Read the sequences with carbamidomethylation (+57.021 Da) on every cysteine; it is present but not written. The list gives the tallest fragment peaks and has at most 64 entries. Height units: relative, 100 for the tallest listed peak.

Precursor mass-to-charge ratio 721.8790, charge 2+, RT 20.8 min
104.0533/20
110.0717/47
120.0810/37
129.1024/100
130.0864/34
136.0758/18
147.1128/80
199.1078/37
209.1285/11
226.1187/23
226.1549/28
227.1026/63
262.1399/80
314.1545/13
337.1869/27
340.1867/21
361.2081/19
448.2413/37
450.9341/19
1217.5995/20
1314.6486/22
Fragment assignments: 147.1128 [y1 +K], 262.1399 [y2 +D], 361.2081 [y3 +V], 448.2413 [y4 +S], 1217.5995 [y11], 1314.6486 [y12 +P], 226.1549 [b2 +KP], 129.1024 [y1-H2O], 130.0864 [y1-NH3], 209.1285 [b2-NH3], 337.1869 [b3-H2O], 199.1078 [int. PE-CO], 227.1026 [int. PE], 340.1867 [int. PEI]
Best hit: KPEIENGNLSVDK
Estimated confidence: 99%
Not ruled out: none
Modified residues: none; Calculated mass: 1441.7413 Da; Mass error: +1.5 ppm; Cleavages seen: 6 of 12; Protein: Sushi domain-containing protein (LOC106783161, F6YWC0); Position in protein: 94-106; Organism: Equus caballus; Order taken from the database: E3-L9

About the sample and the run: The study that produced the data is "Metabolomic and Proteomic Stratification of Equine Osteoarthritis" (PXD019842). The sample was prepared from Equus caballus. Recorded for this sample: material: synovial fluid; extract: ProteoMiner depleted. Peptides were produced with trypsin as the protease. Spectra were acquired on Q Exactive.